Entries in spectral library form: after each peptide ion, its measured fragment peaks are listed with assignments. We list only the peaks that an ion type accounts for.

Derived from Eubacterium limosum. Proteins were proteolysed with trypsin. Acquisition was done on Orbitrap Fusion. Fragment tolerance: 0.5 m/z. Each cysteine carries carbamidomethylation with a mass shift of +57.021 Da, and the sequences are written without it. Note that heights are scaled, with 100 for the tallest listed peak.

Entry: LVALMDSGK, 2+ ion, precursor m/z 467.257
mz:185.2; y:25; id:a2,
mz:213.1; y:29; id:b2,
mz:284.2; y:7; id:b3,
mz:291.2; y:2; id:y3,
mz:397.3; y:7; id:b4,
mz:406.2; y:5; id:y4,
mz:528.4; y:3; id:b5,
mz:537.3; y:15; id:y5,
mz:538.3; y:4; id:y5 iso1,
mz:632.4; y:2; id:y6-H2O,
mz:650.2; y:22; id:y6,
mz:651.2; y:5; id:y6 iso1,
mz:721.4; y:100; id:y7,
mz:722.3; y:36; id:y7 iso1,
mz:820.5; y:2; id:y8
Assignment confidence: 99%

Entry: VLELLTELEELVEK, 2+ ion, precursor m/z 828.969
mz:375.2; y:64; id:y3,
mz:488.5; y:21; id:y4,
mz:568.5; y:27; id:b5,
mz:617.4; y:68; id:y5,
mz:723.3; y:20; id:y12(2+),
mz:746.4; y:59; id:y6,
mz:819.9; y:62; id:prec-H2O(2+),
mz:859.4; y:52; id:y7,
mz:911.7; y:44; id:b8,
mz:988.6; y:50; id:y8,
mz:1040.6; y:49; id:b9,
mz:1089.7; y:100; id:y9,
mz:1090.6; y:41; id:y9 iso1,
mz:1202.8; y:36; id:y10,
mz:1282.8; y:65; id:b11,
mz:1381.9; y:43; id:b12,
mz:1444.7; y:20; id:y12
Assignment confidence: 99%

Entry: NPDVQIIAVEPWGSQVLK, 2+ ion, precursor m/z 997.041
mz:554.4; y:9; id:b5,
mz:631.4; y:13; id:y6,
mz:632.5; y:6; id:y6 iso1,
mz:650.4; y:9; id:b6-NH3,
mz:667.4; y:22; id:b6,
mz:763.5; y:12; id:b7-NH3,
mz:780.5; y:29; id:b7,
mz:781.5; y:8; id:b7 iso1,
mz:833.6; y:5; id:b8-H2O,
mz:834.5; y:9; id:b8-NH3,
mz:835.5; y:5; id:b8-NH3 iso1,
mz:851.5; y:30; id:b8,
mz:852.5; y:7; id:b8 iso1,
mz:914.6; y:69; id:y8,
mz:915.6; y:21; id:y8 iso1,
mz:933.6; y:13; id:b9-NH3,
mz:934.6; y:6; id:b9-NH3 iso1,
mz:940.1; y:8; id:y17(2+),
mz:950.6; y:67; id:b9,
mz:951.6; y:16; id:b9 iso1,
mz:988.2; y:8; id:prec-H2O(2+),
mz:1025.7; y:9; id:y9-H2O,
mz:1043.6; y:100; id:y9,
mz:1044.5; y:30; id:y9 iso1,
mz:1061.5; y:5; id:b10-H2O,
mz:1062.6; y:9; id:b10-NH3,
mz:1079.7; y:39; id:b10,
mz:1080.6; y:17; id:b10 iso1,
mz:1142.7; y:48; id:y10,
mz:1143.6; y:13; id:y10 iso1,
mz:1213.7; y:63; id:y11,
mz:1214.6; y:24; id:y11 iso1,
mz:1326.8; y:44; id:y12,
mz:1327.8; y:16; id:y12 iso1,
mz:1362.7; y:7; id:b12,
mz:1439.9; y:17; id:y13,
mz:1440.9; y:6; id:y13 iso1,
mz:1568.0; y:17; id:y14,
mz:1569.1; y:6; id:y14 iso1
Assignment confidence: 99%

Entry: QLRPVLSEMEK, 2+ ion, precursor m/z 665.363
mz:258.2; y:4; id:y2-H2O,
mz:276.1; y:2; id:y2,
mz:407.2; y:8; id:y3,
mz:495.4; y:3; id:b4,
mz:594.4; y:2; id:b5,
mz:623.3; y:6; id:y5,
mz:624.3; y:3; id:y5 iso1,
mz:656.7; y:100; id:prec-H2O(2+),
mz:707.5; y:6; id:b6,
mz:794.5; y:3; id:b7,
mz:906.5; y:5; id:b8-NH3,
mz:923.6; y:19; id:b8,
mz:924.6; y:7; id:b8 iso1,
mz:932.5; y:6; id:y8,
mz:933.5; y:3; id:y8 iso1,
mz:1054.6; y:10; id:b9,
mz:1055.6; y:6; id:b9 iso1,
mz:1183.7; y:18; id:b10
Assignment confidence: 99%